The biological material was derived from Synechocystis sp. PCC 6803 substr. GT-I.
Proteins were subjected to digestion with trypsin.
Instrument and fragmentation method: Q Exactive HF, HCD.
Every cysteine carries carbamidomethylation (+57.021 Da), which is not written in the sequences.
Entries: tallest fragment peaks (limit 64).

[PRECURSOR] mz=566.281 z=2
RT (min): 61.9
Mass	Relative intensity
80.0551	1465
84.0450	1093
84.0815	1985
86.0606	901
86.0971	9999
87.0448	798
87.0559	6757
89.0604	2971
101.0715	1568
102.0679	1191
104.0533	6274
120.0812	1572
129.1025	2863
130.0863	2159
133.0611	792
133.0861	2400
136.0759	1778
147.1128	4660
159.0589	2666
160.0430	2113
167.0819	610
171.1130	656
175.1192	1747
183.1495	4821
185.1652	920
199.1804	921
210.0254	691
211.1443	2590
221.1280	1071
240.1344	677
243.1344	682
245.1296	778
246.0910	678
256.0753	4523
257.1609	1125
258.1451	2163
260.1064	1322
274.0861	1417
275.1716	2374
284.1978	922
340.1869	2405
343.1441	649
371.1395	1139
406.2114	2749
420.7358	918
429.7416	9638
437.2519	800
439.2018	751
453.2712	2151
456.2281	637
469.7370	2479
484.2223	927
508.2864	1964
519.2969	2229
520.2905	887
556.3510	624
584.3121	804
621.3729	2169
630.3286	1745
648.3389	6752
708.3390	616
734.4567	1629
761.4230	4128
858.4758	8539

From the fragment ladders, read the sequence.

With m/z 566.281 and charge 2+, the precursor has a neutral mass of 1130.547 Da.

Stepping through the y ions from the C-terminus, beginning from water plus a proton (19.018):
y1 147.1128: +128.0950 = K
y2 275.1716: +128.0588 = Q
y3 406.2114: +131.0398 = M
y4 519.2969: +113.0855 = L/I
y5 648.3389: +129.0420 = E
y6 761.4230: +113.0841 = L/I
y7 858.4758: +97.0528 = P
From the last y ion to the intact peptide (MH+): 273.08 = a stretch that the mass alone does not identify

Reading the b ions from the N-terminus, with a proton (1.007) as the start:
b1 160.0430: +159.0357 = M with the terminal +27.99
b2 274.0861: +114.0431 = N
b3 371.1395: +97.0534 = P
b4 484.2223: +113.0828 = L/I

With a calculated mass of 1130.546 Da, (+27.99)-MNPIELMQK is the matched peptide. The ladders do not distinguish L from I.

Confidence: 90%
Fragment annotation: 84.0450 imm E-H2O, 84.0815 imm K-NH3, 86.0971 imm L/I, 87.0559 imm N, 101.0715 imm Q, 104.0533 imm M, 129.1025 y1-H2O, 130.0863 y1-NH3, 147.1128 y1, 160.0430 b1, 183.1495 internal PI-CO, 211.1443 internal PI, 243.1344 internal IE, 245.1296 internal LM, 246.0910 a2, 256.0753 b2-H2O, 257.1609 y2-H2O, 258.1451 y2-NH3, 260.1064 internal MQ, 274.0861 b2, 275.1716 y2, 340.1869 internal PIE, 343.1441 a3, 371.1395 b3, 406.2114 y3, 420.7358 y7-H2O(2+), 429.7416 y7(2+), 453.2712 internal PIEL, 456.2281 a4, 484.2223 b4, 519.2969 y4, 584.3121 internal PIELM, 630.3286 y5-H2O, 648.3389 y5, 708.3390 b6-H2O, 761.4230 y6, 858.4758 y7